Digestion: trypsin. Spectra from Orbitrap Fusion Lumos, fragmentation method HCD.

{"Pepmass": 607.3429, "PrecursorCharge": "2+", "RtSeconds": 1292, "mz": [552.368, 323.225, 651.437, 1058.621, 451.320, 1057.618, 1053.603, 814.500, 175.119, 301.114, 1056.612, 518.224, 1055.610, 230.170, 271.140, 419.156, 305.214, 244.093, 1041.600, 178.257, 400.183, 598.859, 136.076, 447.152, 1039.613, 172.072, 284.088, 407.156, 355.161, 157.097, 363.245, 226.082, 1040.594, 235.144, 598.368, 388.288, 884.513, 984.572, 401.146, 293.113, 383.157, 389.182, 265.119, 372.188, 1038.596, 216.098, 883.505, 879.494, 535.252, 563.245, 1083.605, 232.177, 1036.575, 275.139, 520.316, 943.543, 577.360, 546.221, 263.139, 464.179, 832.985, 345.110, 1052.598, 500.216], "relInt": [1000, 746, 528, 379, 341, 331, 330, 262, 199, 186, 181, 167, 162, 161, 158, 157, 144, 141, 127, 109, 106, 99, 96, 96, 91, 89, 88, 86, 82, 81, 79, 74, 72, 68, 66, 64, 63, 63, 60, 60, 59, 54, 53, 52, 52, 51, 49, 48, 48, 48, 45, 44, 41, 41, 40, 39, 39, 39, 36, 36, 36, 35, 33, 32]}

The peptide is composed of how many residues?
It has 8 residues.

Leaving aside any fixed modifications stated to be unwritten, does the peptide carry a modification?
Yes. To report: a TMTpro tag on K8.

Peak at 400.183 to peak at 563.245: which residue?
The distance between the peaks is 163.062, which fits the residue mass of tyrosine (Y), 163.063.

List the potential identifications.
VGNEYVTK[+304.2071]
Certainty: almost certain, 99%

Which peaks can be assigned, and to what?
451.320: y1; 552.368: y2; 651.437: y3; 814.500: y4; 943.543: y5; 157.097: b2; 271.140: b3; 400.183: b4; 563.245: b5; 383.157: b4-NH3; 546.221: b5-NH3; 372.188: a4; 535.252: a5; 301.114: internal-GNE; 407.156: internal-NEY; 464.179: internal-GNEY; 136.076: imm. Y; 305.214: intact tag

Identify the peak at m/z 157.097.
m/z 157.097 is identified as b2, representing the first 2 residues (VG), charge 1+.